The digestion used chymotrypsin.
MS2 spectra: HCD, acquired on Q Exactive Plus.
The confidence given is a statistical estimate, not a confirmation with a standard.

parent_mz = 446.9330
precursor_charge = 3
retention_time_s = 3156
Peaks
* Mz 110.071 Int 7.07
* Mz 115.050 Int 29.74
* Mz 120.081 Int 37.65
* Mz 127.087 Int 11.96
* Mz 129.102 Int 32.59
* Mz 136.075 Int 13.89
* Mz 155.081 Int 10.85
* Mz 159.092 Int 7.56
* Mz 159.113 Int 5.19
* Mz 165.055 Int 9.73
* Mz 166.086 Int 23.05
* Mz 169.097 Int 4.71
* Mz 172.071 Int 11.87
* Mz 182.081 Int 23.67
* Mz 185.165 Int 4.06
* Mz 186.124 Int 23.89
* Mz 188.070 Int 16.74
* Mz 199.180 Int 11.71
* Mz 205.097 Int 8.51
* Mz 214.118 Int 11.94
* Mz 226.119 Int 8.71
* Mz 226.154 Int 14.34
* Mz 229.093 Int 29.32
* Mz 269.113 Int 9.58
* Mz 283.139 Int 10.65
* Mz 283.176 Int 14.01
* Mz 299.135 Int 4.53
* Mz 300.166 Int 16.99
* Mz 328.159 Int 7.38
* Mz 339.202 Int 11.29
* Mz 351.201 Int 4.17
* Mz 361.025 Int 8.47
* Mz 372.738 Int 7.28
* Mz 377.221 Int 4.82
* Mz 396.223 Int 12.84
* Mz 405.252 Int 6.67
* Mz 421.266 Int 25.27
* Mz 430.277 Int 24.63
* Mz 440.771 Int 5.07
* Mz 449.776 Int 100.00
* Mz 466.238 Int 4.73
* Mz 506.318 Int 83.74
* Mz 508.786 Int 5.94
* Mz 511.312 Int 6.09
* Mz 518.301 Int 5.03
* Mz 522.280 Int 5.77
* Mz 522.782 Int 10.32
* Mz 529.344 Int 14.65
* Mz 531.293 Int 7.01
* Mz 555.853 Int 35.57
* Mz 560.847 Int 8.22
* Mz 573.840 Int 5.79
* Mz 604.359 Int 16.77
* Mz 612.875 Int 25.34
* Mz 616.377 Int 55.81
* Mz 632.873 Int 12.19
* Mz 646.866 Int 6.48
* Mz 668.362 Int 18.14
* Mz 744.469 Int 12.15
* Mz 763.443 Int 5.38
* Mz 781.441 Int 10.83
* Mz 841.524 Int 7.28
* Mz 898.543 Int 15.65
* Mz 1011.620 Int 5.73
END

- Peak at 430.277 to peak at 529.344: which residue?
  The step is 99.067; valine (V) has residue mass 99.068 and matches it.

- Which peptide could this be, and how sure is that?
  GGNVLGPKSVARIA - secure

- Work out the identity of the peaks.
  115.050 b2
127.087 internal GP-CO
155.081 internal GP
172.071 internal GN
186.124 internal NV-CO
214.118 internal NV
226.154 internal PK
229.093 b3
283.176 internal GPK
300.166 a4
328.159 b4
372.738 y7++
421.266 y8++
430.277 y4
440.771 y9-H2O++
449.776 y9++
506.318 y10++
529.344 y5
555.853 y11++
604.359 y12-NH3++
612.875 y12++
616.377 y6
632.873 y13-NH3++
744.469 y7
841.524 y8
898.543 y9
1011.620 y10

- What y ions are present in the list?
  y4, y5, y6, y7, y8, y9, y10, y11 and y12.